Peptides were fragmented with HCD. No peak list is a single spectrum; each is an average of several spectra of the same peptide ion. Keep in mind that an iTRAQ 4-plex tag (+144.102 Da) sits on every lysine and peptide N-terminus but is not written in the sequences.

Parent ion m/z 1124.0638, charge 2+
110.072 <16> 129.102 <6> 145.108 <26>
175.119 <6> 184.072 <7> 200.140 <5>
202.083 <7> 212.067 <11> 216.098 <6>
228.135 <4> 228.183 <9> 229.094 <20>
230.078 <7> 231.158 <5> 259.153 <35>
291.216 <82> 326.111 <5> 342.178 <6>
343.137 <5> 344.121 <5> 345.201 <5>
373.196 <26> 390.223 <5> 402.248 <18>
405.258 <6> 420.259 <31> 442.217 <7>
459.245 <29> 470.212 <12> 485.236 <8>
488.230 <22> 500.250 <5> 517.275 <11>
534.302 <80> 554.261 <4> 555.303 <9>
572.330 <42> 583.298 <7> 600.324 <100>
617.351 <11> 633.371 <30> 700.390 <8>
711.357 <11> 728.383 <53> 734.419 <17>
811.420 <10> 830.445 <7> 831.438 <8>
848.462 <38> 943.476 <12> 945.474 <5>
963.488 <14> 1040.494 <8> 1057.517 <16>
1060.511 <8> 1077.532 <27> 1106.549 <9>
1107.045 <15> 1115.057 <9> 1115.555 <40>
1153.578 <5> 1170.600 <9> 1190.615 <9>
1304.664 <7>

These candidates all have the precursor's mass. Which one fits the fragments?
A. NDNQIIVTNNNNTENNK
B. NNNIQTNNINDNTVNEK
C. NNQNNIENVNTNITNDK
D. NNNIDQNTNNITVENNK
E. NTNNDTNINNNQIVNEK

Choice B (NNNIQTNNINDNTVNEK). The b and y ions that match come to 4 for A, 17 for B, 5 for C, 6 for D and 6 for E.

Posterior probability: 99%
Annotated peaks:
y1+ 291.216
y2+ 420.259
y3+ 534.302
y4+ 633.371
y5+ 734.419
y6+ 848.462
y7+ 963.488
y8+ 1077.532
y9+ 1190.615
y10+ 1304.664
b1+ 259.153
b2+ 373.196
b4+ 600.324
b5+ 728.383
b7+ 943.476
b8+ 1057.517
b9+ 1170.600
y2-H2O+ 402.248
y3-NH3+ 517.275
y6-H2O+ 830.445
y6-NH3+ 831.438
y7-H2O+ 945.474
y8-NH3+ 1060.511
b3-NH3+ 470.212
b4-NH3+ 583.298
b5-NH3+ 711.357
b6-H2O+ 811.420
b8-NH3+ 1040.494
b9-NH3+ 1153.578
a1+ 231.158
a2+ 345.201
a3+ 459.245
a4+ 572.330
a5+ 700.390
prec-H2O++ 1115.057
prec-NH3++ 1115.555
int. NI-CO 200.140
int. ND-CO 202.083
int. TN 216.098
int. NI 228.135
int. NN 229.094
int. ND 230.078
int. NNI 342.178
int. NDN 344.121
cleaved tag 145.108